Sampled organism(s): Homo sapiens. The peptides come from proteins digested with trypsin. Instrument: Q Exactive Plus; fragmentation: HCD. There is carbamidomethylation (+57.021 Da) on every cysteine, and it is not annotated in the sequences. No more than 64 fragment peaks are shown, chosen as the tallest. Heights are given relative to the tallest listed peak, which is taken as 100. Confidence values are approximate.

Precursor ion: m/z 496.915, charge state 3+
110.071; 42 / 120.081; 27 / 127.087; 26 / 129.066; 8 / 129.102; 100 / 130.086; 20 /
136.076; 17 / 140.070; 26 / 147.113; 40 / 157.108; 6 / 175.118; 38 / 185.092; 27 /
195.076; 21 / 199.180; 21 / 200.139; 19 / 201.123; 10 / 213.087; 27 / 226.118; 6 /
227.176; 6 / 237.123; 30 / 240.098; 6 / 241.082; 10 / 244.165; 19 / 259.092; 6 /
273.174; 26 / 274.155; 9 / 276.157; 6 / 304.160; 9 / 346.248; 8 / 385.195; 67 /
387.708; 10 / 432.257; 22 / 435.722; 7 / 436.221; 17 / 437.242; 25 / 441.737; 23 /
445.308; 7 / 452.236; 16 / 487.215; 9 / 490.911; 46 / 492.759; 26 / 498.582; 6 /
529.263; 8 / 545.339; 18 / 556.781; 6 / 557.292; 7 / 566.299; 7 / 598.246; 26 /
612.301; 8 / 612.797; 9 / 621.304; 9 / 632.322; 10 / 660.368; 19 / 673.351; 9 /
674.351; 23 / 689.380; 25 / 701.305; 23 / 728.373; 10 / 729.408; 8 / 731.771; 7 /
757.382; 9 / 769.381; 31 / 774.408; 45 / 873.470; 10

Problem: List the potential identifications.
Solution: QTEEQVNDLKER
Est. probability: 0.99

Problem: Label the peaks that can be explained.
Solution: 490.911: precursor-H2O+++ | 774.408: y6+ | 175.118: y1+ | 213.087: b2-NH3+ | 273.174: y4++ | 598.246: b5-H2O+ | 492.759: y8-NH3++ | 437.242: y7++ | 432.257: y3+ | 660.368: y5+ | 545.339: y4+ | 387.708: y6++ | 873.470: y7+ | 304.160: y2+ | 621.304: y10-H2O++ | 757.382: y6-NH3+ | 157.108: y1-H2O+ | 556.781: y9-H2O++

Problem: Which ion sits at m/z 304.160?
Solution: The ion y2+ gives the peak at m/z 304.160; it corresponds to the last 2 residues (ER), charge 1+.

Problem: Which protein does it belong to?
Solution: Nucleoprotein TPR (TPR, P12270), residues 943 to 954.